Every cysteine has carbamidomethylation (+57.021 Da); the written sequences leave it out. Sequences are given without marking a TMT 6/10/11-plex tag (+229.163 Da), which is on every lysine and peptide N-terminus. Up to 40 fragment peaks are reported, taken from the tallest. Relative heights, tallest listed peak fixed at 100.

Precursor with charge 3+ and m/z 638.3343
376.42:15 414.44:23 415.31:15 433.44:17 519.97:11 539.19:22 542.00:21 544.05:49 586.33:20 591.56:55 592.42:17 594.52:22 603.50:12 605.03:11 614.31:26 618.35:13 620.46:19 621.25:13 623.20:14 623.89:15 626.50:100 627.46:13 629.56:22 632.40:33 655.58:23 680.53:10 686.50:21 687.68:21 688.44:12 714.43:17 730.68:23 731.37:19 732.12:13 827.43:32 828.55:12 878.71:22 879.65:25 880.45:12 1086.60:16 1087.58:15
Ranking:
1. DIHMTPSTDFYK | 90%
Mods: only the fixed ones
Matched intensity: 31%
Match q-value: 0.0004
Precursor neutral mass: 1911.981 Da
Assigned peaks:
m/z 376.42: y1
m/z 414.44: b5²⁺
m/z 539.19: y2
m/z 544.05: y7²⁺
m/z 594.52: y8²⁺
m/z 614.31: b9²⁺
m/z 632.40: parent-H2O³⁺
m/z 686.50: y3
m/z 827.43: b5
m/z 828.55: b5+i
m/z 1086.60: y7

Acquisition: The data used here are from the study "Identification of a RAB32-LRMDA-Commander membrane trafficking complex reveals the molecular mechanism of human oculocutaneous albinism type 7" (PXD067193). The specimen is from Homo sapiens. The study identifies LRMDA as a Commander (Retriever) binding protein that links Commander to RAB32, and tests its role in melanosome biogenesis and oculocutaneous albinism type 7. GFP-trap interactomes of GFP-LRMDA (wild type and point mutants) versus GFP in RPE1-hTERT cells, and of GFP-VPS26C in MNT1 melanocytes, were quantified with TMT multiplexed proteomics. The sample: material: GFP-trap pulldown from cultured cells; treatment: GFP-trap pull-down; method: TMT 10plex, high-pH fractionated, SPS-MS3, Proteome Discoverer result file. The protease here was trypsin. The method of fragmentation was CID. MS2 resolution: low (0.5 m/z tolerance).